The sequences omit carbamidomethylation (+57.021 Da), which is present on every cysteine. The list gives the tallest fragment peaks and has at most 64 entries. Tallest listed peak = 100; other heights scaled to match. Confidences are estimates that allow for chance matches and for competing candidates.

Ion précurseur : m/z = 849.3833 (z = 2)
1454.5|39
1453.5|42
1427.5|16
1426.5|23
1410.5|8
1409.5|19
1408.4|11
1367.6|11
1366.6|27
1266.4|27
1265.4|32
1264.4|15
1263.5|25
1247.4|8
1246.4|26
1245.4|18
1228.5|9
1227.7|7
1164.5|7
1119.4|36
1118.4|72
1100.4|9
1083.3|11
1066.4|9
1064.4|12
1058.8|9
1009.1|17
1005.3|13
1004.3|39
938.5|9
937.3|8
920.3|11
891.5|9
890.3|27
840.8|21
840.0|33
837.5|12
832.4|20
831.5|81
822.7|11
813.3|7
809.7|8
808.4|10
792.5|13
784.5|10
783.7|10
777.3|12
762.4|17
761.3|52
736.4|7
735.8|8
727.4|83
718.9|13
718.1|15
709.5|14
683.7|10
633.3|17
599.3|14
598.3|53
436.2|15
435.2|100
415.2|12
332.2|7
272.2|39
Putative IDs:
1. MISTFNNEYYYPR (prob. 99%)
Mods: none
Precursor mass error: -2.1 ppm
Share of listed intensity explained: 75%
Backbone bonds with an ion: 11 of 12
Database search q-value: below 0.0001
Annotated peaks: 272.2 -> y2; 332.2 -> b3; 415.2 -> b4-18; 435.2 -> y3; 436.2 -> y3 M+1; 598.3 -> y4; 599.3 -> y4 M+1; 633.3 -> y9^2+; 683.7 -> y10^2+; 727.4 -> y11^2+; 761.3 -> y5; 762.4 -> y5 M+1; 783.7 -> y12^2+; 808.4 -> b7; 840.0 -> p-18^2+; 890.3 -> y6; 891.5 -> y6 M+1; 920.3 -> b8-17; 937.3 -> b8; 1004.3 -> y7; 1005.3 -> y7 M+1; 1083.3 -> b9-17; 1100.4 -> b9; 1118.4 -> y8; 1119.4 -> y8 M+1; 1245.4 -> b10-18; 1246.4 -> b10-17; 1247.4 -> b10-17 M+1; 1263.5 -> b10; 1264.4 -> b10 M+1; 1265.4 -> y9; 1266.4 -> y9 M+1; 1366.6 -> y10; 1367.6 -> y10 M+1; 1409.5 -> b11-17; 1410.5 -> b11-17 M+1; 1426.5 -> b11; 1427.5 -> b11 M+1; 1453.5 -> y11; 1454.5 -> y11 M+1

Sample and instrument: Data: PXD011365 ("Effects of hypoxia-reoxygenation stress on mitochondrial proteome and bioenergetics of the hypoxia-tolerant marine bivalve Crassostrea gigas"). Sample species: Magallana gigas. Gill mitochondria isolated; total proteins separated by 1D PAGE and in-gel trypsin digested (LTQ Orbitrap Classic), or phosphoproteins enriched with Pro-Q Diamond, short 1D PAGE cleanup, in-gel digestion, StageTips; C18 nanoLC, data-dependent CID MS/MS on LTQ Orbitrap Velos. Experimental condition: material: gill mitochondria; extract: phosphoprotein-enriched mitochondrial proteins. Proteolysis was carried out with trypsin. Fragmentation type: CID. Low-resolution MS/MS; allow 0.5 m/z on fragment masses.